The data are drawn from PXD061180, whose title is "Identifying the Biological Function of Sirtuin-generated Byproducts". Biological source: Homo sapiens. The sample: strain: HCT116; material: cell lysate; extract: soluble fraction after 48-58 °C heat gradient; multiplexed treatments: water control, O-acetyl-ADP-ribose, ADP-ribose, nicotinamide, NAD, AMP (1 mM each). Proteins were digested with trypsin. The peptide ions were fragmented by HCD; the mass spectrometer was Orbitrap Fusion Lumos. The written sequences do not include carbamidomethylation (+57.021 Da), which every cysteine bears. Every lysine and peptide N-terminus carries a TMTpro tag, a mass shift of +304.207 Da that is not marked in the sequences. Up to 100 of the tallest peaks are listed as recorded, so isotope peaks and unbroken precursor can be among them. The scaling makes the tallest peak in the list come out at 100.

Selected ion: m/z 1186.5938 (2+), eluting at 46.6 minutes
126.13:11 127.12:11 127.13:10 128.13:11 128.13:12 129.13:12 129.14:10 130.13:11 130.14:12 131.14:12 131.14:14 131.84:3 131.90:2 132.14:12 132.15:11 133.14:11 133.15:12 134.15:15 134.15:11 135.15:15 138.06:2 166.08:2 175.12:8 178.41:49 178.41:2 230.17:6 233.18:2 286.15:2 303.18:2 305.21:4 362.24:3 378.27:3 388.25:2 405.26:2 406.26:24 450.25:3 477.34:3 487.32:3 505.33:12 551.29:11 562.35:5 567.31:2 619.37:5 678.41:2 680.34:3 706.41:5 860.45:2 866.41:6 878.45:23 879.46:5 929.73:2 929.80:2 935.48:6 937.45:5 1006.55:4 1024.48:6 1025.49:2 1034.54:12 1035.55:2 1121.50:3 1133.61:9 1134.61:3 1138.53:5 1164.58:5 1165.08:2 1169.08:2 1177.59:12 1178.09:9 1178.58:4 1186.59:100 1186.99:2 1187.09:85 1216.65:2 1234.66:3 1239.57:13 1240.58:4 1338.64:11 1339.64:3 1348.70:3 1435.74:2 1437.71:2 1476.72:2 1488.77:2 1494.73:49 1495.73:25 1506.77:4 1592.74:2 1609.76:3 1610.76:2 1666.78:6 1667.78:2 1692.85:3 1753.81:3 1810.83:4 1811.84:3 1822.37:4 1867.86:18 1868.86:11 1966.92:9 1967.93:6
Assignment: TVGGSGDGVVTNSAWETFQR
P(correct): 0.99
Mods: only the fixed ones
Formula: C96[13C]7H159N27[15N]2O35
Theoretical neutral mass: 2371.1729 Da
Matched intensity: 89%
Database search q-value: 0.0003
From protein: Laminin subunit beta-1 (LAMB1, P07942)
Protein positions: 717-736
Organism: Homo sapiens
Cleavage: one end was not made by the enzyme
Assigned peaks:
- 126.13: tag reporter
- 127.12: tag reporter
- 127.13: tag reporter
- 128.13: tag reporter
- 128.13: tag reporter
- 129.13: tag reporter
- 129.14: tag reporter
- 130.13: tag reporter
- 130.14: tag reporter
- 131.14: tag reporter
- 131.14: tag reporter
- 132.14: tag reporter
- 132.15: tag reporter
- 133.14: tag reporter
- 133.15: tag reporter
- 134.15: tag reporter
- 134.15: tag reporter
- 135.15: tag reporter
- 175.12: y_1
- 286.15: y_2-NH3
- 303.18: y_2
- 305.21: cleaved tag
- 378.27: a_1
- 406.26: b_1
- 450.25: y_3
- 477.34: a_2
- 487.32: b_2-H2O
- 505.33: b_2
- 551.29: y_4
- 562.35: b_3
- 619.37: b_4
- 678.41: a_5
- 680.34: y_5
- 706.41: b_5
- 860.45: b_7-H2O
- 866.41: y_6
- 878.45: b_7
- 879.46: b_7 isotope
- 935.48: b_8
- 937.45: y_7
- 1006.55: a_9
- 1024.48: y_8
- 1025.49: y_8 isotope
- 1034.54: b_9
- 1035.55: b_9 isotope
- 1121.50: y_9-NH3
- 1133.61: b_10
- 1134.61: b_10 isotope
- 1138.53: y_9
- 1177.59: prec-H2O^2+
- 1178.09: prec-H2O^2+ isotope
- 1178.58: prec-H2O^2+ 2nd isotope
- 1186.59: prec^2+
- 1187.09: prec^2+ isotope
- 1216.65: b_11-H2O
- 1234.66: b_11
- 1239.57: y_10
- 1240.58: y_10 isotope
- 1338.64: y_11
- 1339.64: y_11 isotope
- 1348.70: b_12
- 1435.74: b_13
- 1437.71: y_12
- 1476.72: y_13-H2O
- 1488.77: b_14-H2O
- 1494.73: y_13
- 1495.73: y_13 isotope
- 1506.77: b_14
- 1592.74: y_14-NH3
- 1609.76: y_14
- 1610.76: y_14 isotope
- 1666.78: y_15
- 1667.78: y_15 isotope
- 1692.85: b_15
- 1753.81: y_16
- 1810.83: y_17
- 1811.84: y_17 isotope
- 1867.86: y_18
- 1868.86: y_18 isotope
- 1966.92: y_19
- 1967.93: y_19 isotope